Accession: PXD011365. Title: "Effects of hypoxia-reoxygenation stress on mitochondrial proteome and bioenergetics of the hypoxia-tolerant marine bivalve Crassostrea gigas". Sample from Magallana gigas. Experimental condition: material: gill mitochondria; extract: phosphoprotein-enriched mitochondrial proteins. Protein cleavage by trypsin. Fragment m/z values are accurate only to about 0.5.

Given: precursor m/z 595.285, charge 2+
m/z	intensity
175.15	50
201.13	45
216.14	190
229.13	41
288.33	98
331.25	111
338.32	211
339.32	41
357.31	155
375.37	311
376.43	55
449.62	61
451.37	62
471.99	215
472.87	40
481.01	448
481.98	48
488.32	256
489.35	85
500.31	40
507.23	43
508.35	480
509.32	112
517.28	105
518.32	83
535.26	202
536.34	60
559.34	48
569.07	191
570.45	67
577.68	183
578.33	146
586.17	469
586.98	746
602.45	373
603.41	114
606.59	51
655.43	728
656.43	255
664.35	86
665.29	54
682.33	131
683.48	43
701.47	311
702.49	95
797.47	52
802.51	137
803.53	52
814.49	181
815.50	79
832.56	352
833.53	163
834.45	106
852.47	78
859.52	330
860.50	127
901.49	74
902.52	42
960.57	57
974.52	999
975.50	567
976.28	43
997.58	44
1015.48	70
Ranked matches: {"NM(ox)NPDINSLR": "99%"}
Formula: C47H80N16O18S; Intensity explained: 21%; Bonds covered: 6 of 9; Protein match: T-box domain-containing protein (A0A8W8MA88); Species: Magallana gigas
Labelled peaks: 175.15 is y1 +R, 288.33 is y2 +L, 375.37 is y3 +S, 602.45 is y5 +IN, 814.49 is y7 +PD, 701.47 is b6, 1015.48 is b9 +NSL, 357.31 is y3-H2O, 570.45 is b5-H2O, 997.58 is b9-H2O, 586.17 is precursor-H2O++, 376.43 is y3 isotope, 603.41 is y5 isotope, 702.49 is b6 isotope